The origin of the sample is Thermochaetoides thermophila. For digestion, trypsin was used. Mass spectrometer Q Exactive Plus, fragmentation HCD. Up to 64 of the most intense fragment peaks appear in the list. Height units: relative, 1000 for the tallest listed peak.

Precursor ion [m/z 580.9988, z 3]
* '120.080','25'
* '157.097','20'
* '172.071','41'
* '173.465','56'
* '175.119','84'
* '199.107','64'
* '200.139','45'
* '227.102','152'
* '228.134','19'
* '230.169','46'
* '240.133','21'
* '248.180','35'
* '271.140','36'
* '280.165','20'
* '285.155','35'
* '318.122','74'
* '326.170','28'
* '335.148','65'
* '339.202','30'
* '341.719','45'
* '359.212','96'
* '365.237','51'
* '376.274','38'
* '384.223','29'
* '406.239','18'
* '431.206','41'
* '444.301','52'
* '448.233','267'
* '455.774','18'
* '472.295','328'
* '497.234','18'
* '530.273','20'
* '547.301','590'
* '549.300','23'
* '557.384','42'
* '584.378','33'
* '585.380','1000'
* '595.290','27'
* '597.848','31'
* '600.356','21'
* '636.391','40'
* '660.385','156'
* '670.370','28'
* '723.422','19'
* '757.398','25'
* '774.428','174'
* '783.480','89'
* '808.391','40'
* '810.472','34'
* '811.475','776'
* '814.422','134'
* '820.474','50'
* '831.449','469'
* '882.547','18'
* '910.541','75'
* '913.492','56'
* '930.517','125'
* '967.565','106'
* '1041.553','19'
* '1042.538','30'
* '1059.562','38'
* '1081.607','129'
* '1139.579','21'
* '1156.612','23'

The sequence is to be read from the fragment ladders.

Precursor m/z 580.9988, charge 3+, neutral mass 1739.975 Da.

From a start of water plus a proton (19.018), the y ions read from the C-terminal end:
y1 175.119: +156.101 = R
y2 335.148: +160.029 = C(+57.02)
y3 448.233: +113.085 = L/I
y4 547.301: +99.068 = V
y5 660.385: +113.084 = L/I
y6 774.428: +114.043 = N
y7 831.449: +57.021 = G
y8 930.517: +99.068 = V
y9 1059.562: +129.045 = E
y10 1156.612: +97.050 = P
From the end of the y ladder to the whole peptide (MH+): 584.37 = an unassigned stretch

From the N-terminus, the b series, with one proton (1.007) as its origin:
b1 359.212: +358.205 = E with the terminal +229.16
b2 472.295: +113.083 = L/I
b3 585.380: +113.085 = L/I
b5 811.475: +226.095 = maybe E + P; order not shown
b6 910.541: +99.066 = V
b7 967.565: +57.024 = G
b8 1081.607: +114.042 = N

Match: [+229.1629]-EILPEVGNIVLC[+57.0215]R, calculated mass 1739.981 Da. The steps do not tell L from I, so the letters chosen there are not shown by the ladders.

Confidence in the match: 99%
Interpreted peaks:
b3: 585.380
b5: 811.475
y4: 547.301
y7: 831.449
b2: 472.295
y3: 448.233
y6: 774.428
y5: 660.385
int(PE): 227.102
y7-NH3: 814.422
b8: 1081.607
y8: 930.517
b7: 967.565
b1: 359.212
a5: 783.480
y1: 175.119
b6: 910.541
y2-NH3: 318.122
y2: 335.148
int(PE-CO): 199.107
y8-NH3: 913.492
a2: 444.301
whole tag: 230.169
int(NI-CO): 200.139
a3: 557.384
int(GN): 172.071
y3-NH3: 431.206
y9: 1059.562
int(VGN): 271.140
int(GNI): 285.155
y9-NH3: 1042.538
int(VGNI): 384.223
int(PEV): 326.170
y6-NH3: 757.398
y10: 1156.612
y10-NH3: 1139.579
y4-NH3: 530.273
int(VG): 157.097
int(NI): 228.134
y9-H2O: 1041.553
int(PEVGN): 497.234
a6: 882.547